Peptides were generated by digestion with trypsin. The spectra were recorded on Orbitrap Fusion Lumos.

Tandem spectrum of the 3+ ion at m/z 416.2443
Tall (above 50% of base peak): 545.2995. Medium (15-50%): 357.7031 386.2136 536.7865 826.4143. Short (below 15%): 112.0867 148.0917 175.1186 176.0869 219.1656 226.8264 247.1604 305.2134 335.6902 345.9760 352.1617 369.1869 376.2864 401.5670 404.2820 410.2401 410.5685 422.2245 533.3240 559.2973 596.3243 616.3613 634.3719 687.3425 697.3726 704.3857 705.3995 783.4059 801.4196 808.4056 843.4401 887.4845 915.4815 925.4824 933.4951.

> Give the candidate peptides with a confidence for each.
[TMTpro]-VQ[Deamidated]TARPNR
Estimated confidence: 99%

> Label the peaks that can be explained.
175.1186 (y1), 386.2136 (y3), 357.7031 (y6(2+)), 843.4401 (y7), 422.2245 (y7(2+)), 404.2820 (b1), 533.3240 (b2), 634.3719 (b3), 369.1869 (y3-NH3), 596.3243 (y5-NH3), 697.3726 (y6-NH3), 826.4143 (y7-NH3), 616.3613 (b3-H2O), 376.2864 (a1), 410.2401 (p-H2O(3+)), 410.5685 (p-NH3(3+)), 112.0867 (Imm-R-NH3), 305.2134 (intact tag)